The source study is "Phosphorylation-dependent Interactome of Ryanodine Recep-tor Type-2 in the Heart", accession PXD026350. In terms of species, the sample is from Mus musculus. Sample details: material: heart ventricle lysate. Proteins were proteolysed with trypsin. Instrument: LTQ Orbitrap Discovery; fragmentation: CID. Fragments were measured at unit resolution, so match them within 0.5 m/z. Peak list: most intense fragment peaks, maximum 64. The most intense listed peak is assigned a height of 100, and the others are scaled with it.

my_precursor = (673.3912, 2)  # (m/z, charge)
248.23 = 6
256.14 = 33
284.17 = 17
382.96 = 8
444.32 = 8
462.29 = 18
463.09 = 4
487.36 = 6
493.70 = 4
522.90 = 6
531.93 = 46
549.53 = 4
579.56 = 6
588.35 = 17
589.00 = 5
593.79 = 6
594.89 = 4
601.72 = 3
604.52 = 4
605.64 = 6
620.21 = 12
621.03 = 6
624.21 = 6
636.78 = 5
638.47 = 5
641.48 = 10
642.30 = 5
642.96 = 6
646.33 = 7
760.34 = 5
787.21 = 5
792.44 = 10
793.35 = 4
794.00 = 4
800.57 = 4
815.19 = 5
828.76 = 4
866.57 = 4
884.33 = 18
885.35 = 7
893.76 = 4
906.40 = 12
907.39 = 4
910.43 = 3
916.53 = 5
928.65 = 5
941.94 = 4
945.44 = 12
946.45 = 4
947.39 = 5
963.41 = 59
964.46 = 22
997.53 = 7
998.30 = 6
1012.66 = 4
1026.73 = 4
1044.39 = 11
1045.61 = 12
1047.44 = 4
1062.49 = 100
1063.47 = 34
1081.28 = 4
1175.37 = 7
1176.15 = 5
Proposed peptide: (+57.02)-LLVGNKSDLTTK (likely, 80%)
Measured neutral mass: 1344.768 Da
Interpreted peaks:
248.23,y2 +TK
462.29,y4 +LT
792.44,y7 +KSD
906.40,y8 +N
963.41,y9 +G
1062.49,y10 +V
531.93,y10²⁺
588.35,y11²⁺ +L
284.17,b2 +(+57.02)-LL
884.33,b8
997.53,b9 +L
444.32,y4-H2O
646.33,y6-H2O
945.44,y9-H2O
1044.39,y10-H2O
1045.61,y10-NH3
256.14,a2
793.35,y7 isotope
885.35,b8 isotope
907.39,y8 isotope
964.46,y9 isotope
1063.47,y10 isotope